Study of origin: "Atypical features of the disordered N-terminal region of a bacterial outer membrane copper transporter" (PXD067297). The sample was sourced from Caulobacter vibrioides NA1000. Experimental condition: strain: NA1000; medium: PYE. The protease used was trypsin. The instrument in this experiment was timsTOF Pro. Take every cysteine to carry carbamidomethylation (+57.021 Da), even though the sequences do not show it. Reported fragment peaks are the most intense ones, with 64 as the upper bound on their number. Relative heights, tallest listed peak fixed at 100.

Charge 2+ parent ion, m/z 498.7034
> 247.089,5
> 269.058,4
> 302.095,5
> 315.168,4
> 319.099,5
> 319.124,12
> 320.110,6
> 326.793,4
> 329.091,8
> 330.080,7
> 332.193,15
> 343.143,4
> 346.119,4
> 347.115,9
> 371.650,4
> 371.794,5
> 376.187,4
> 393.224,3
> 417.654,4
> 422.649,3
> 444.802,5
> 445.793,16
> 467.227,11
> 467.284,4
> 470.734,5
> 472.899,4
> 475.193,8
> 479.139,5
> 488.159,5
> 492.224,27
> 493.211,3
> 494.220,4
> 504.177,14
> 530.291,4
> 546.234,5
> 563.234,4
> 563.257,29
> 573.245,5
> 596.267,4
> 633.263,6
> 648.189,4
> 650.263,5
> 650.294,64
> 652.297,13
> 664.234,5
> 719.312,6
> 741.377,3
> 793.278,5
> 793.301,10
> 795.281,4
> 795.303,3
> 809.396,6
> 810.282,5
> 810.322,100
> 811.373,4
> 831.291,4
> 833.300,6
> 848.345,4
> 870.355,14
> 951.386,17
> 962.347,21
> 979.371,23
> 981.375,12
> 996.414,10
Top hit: WCSACGQK (99%)
Modified residues: only the fixed ones; Formula: C40H61N13O13S2; Error: -3.1 ppm; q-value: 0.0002; Neutral mass: 995.392 Da
Peak assignments: 332.193: y3, 492.224: y4, 563.257: y5, 650.294: y6, 810.322: y7, 347.115: b2, 315.168: y3-NH3, 475.193: y4-NH3, 546.234: y5-NH3, 633.263: y6-NH3, 793.301: y7-NH3, 319.124: a2, 346.119: int CGQ, 479.139: int CSAC